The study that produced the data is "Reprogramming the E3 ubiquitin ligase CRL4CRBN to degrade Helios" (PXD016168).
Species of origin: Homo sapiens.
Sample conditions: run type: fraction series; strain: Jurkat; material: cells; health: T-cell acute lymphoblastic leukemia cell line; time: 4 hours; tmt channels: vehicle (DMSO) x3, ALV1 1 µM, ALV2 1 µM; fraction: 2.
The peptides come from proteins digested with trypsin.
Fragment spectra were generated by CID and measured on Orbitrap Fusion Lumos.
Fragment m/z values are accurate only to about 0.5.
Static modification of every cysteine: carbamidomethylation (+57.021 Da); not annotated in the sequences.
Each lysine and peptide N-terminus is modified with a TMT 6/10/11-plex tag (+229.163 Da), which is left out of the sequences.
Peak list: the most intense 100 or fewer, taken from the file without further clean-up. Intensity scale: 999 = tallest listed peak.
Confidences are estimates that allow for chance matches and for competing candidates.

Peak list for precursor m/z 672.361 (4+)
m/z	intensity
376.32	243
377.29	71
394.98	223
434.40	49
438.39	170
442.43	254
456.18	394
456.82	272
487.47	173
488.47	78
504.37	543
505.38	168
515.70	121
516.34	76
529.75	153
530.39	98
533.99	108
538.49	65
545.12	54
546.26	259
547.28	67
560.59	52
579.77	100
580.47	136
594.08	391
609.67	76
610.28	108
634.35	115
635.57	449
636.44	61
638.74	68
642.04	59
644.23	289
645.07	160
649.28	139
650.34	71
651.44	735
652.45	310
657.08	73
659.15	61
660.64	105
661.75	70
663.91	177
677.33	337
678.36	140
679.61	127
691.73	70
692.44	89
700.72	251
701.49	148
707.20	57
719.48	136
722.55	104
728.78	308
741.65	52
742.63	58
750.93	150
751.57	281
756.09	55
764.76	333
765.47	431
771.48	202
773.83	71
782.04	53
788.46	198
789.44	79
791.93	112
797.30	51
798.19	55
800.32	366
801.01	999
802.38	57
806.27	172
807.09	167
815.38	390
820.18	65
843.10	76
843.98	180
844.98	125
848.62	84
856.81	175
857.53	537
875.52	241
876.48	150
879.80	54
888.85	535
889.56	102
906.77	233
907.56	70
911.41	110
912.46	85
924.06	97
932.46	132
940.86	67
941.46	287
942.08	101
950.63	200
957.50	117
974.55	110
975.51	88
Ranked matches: {"DSNMPHFQTLQAIVSHFQK": "99%"}
Molecular formula: C115[13C]8H190N30[15N]2O33S | Calculated monoisotopic mass: 2685.4103 Da | Intensity explained: 44% | Backbone bonds with an ion: 13 of 18 | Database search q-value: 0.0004 | Protein's organism: Homo sapiens | Observed mass: 2685.415 Da | Order not fixed by the main ion series: D1-N3, P5-H6, T9-Q11
Matched peaks: y1 at 376.32, y1 M+1 at 377.29, b6^2 at 456.18, y2 at 504.37, y2 M+1 at 505.38, b7^2 at 529.75, b3 at 546.26, b3 M+1 at 547.28, b8^2 at 594.08, b9^2 or y9^2 at 644.23, y3 at 651.44, y3 M+1 at 652.45, b4 at 677.33, b4 M+1 at 678.36, y10^2 or b10^2 at 700.72, b17^3 at 728.78, y11^2 at 750.93, b11^2 at 764.76, y4-NH3 or b18^3 at 771.48, y4 at 788.46, y4 M+1 at 789.44, b12^2 at 800.32, y12^2 at 815.38, y5 at 875.52, y5 M+1 at 876.48, y13^2 at 888.85, b14^2 at 906.77, b6 at 911.41, y6 at 974.55